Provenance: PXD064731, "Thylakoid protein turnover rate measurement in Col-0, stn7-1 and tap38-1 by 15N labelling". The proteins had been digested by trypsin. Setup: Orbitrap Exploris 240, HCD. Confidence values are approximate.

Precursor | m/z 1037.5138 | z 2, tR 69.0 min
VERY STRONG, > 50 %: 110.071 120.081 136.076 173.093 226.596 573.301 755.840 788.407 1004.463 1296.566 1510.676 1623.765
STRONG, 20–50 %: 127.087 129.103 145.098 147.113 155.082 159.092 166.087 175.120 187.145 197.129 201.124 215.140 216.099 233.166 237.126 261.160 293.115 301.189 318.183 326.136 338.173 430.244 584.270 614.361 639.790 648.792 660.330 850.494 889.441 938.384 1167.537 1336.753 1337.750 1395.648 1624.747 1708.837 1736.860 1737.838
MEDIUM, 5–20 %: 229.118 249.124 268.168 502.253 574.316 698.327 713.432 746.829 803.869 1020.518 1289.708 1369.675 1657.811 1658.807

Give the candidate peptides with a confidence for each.
SRETVSQTDYEVDLITAF
Certainty: secure

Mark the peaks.
173.093 (int. TA) | 1510.676 (b13) | 755.840 (b13(2+)) | 573.301 (b5) | 136.076 (imm(Y)) | 1296.566 (b11) | 120.081 (imm(F)) | 1004.463 (b9) | 1623.765 (b14) | 648.792 (b11(2+)) | 166.087 (y1) | 145.098 (int. TA-CO) | 1167.537 (b10) | 1395.648 (b12) | 215.140 (int. IT) | 1736.860 (b15) | 237.126 (y2) | 889.441 (b8) | 155.082 (int. TA-H2O) | 201.124 (int. TV) | 197.129 (int. IT-H2O) | 216.099 (int. SQ) | 639.790 (b11-H2O(2+)) | 338.173 (y3) | 584.270 (b10(2+)) | 293.115 (int. YE) | 660.330 (b6) | 187.145 (int. IT-CO) | 1708.837 (a15) | 746.829 (b13-H2O(2+)) | 229.118 (int. EV) | 803.869 (b14-NH3(2+)) | 698.327 (b12(2+))